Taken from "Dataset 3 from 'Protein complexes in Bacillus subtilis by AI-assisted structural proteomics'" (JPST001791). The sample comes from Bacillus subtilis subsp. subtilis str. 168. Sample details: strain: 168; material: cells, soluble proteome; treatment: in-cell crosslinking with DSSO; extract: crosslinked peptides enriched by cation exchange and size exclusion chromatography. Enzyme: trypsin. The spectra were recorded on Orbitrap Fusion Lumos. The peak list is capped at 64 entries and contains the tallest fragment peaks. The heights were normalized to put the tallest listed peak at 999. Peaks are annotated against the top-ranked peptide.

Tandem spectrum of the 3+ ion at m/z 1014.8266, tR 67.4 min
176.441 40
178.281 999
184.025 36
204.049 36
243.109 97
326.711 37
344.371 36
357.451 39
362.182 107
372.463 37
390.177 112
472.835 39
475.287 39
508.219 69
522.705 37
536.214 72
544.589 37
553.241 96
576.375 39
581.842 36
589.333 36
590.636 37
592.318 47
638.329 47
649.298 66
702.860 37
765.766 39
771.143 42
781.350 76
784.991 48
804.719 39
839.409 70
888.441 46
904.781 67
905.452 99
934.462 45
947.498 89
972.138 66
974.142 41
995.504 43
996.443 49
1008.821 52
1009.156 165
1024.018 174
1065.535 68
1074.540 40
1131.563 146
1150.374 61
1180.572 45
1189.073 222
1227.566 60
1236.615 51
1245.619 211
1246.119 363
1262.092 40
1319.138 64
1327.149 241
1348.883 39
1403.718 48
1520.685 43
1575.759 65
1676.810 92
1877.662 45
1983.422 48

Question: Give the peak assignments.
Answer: b3 (243.109) | a4 (362.182) | b4 (390.177) | y5 (475.287) | b5-NH3 (536.214) | b5 (553.241) | y6 (589.333) | y11++ (592.318) | b6-NH3 (649.298) | b7 (781.350) | y17++ (888.441) | y9 (947.498) | y27+++ (972.138) | y19++ (995.504) | b9 (996.443) | parent-H2O+++ (1008.821) | parent-NH3+++ (1009.156) | y20++ (1024.018) | y21-H2O++ (1065.535) | y21++ (1074.540) | y22++ (1131.563) | y23-NH3++ (1180.572) | y23++ (1189.073) | b23++ (1227.566) | y24-H2O++ (1236.615) | y24++ (1245.619) | y24++ isotope (1246.119) | y25++ (1327.149) | y13 (1403.718) | y15 (1575.759) | y16 (1676.810)

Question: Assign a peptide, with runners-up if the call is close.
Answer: AGNFYLDNTGTLVTGDGYHVLNMNGGTIK
P(correct): 0.99